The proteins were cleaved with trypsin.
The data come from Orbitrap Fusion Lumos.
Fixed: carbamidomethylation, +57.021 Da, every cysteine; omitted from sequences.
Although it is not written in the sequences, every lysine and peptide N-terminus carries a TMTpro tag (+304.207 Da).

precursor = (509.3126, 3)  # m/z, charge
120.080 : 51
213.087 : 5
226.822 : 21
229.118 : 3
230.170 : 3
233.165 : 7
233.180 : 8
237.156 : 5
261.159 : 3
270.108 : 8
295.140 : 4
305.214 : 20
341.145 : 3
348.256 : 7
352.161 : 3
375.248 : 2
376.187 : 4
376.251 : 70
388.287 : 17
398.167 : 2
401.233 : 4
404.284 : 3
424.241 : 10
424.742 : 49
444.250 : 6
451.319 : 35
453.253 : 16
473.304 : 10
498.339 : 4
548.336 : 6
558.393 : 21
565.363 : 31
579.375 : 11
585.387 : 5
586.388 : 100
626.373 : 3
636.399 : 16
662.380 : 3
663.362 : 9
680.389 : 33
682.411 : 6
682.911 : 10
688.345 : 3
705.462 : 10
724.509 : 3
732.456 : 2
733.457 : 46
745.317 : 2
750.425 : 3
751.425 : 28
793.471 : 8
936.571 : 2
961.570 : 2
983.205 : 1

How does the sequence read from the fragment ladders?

The 3+ precursor ion, m/z 509.3126, has neutral mass 1524.916 Da.

Start at 19.018 (water plus a proton) and follow the y series from the C-terminus:
y1 451.319: +432.301 = K(+304.21)
y2 565.363: +114.044 = N
y3 680.389: +115.026 = D
y4 793.471: +113.082 = L/I
Going from the last y ion to the whole peptide (MH+): 732.45 = residues not identified by this step

The b series is read from the N-terminus and starts from a proton (1.007):
b1 376.251: +375.244 = A with the terminal +304.21
b2 473.304: +97.053 = P
b3 586.388: +113.084 = L/I
b4 733.457: +147.069 = F
b6 961.570: +228.113 = tentatively D + L/I, or E + V, or M + P, order unknown
Spacing between the final b ion and MH+ minus water: 546.34 = tentatively K(+304.21) + N, order unknown

Result: APIFLDNK, 1524.916 Da (calculated). Caveat: nothing in these steps tells L from I.

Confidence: 99%
Assignments: 120.080: immonium F, 229.118: int LD, 233.165: int IF-CO, 261.159: int IF, 305.214: cleaved tag, 348.256: a1, 376.187: int FLD, 376.251: b1, 451.319: y1, 473.304: b2, 548.336: y2-NH3, 558.393: a3, 565.363: y2, 586.388: b3, 662.380: y3-H2O, 663.362: y3-NH3, 680.389: y3, 705.462: a4, 733.457: b4, 793.471: y4, 961.570: b6